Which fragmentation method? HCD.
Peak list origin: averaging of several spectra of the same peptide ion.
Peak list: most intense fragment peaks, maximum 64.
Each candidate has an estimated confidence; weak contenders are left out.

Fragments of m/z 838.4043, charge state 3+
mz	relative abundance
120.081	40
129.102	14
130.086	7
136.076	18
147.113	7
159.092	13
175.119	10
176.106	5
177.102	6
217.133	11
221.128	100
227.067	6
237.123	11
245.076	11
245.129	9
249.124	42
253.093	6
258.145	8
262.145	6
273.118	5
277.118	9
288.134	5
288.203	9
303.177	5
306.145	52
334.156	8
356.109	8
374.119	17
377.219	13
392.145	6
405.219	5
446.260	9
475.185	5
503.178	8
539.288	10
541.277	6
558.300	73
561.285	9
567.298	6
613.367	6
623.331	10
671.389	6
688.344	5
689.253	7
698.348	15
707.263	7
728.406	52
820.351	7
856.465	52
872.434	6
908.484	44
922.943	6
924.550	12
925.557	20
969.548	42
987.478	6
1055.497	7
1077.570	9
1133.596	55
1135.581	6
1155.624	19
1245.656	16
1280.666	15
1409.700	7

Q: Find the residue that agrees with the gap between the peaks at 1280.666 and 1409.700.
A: A residue mass of 129.043, that of glutamate (E), matches the observed gap of 129.034.

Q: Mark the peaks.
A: a2 at 221.128 | y10-H2O²⁺ at 558.300 | y10 at 1133.596 | b3 at 306.145 | y8 at 908.484 | b2 at 249.124 | immonium F at 120.081 | immonium Y at 136.076 | y11 at 1280.666 | y6 at 698.348 | y1-H2O at 129.102 | a4 at 377.219 | FP-CO internal at 217.133 | FP internal at 245.129 | y5 at 561.285 | y4 at 446.260 | EF internal at 277.118 | GVT internal at 258.145 | y1 at 147.113 | y1-NH3 at 130.086 | y12 at 1409.700 | HD internal at 253.093 | y16²⁺ at 922.943 | y15²⁺ at 872.434 | y10²⁺ at 567.298 | y2 at 262.145 | PQPLHD internal at 688.344 | b4 at 405.219 | b3-H2O at 288.134 | TGN internal at 273.118

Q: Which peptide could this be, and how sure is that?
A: {"TFGVTYTGNYEFPQPLHDALDK": 0.99}

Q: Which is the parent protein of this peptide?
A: Glutamate decarboxylase alpha (gadA, P69908), residues 208 to 229; number of other genes with the same peptide: 1.

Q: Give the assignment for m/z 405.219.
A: The peak at m/z 405.219 comes from b4, that is, the first 4 residues (TFGV), charge 1+.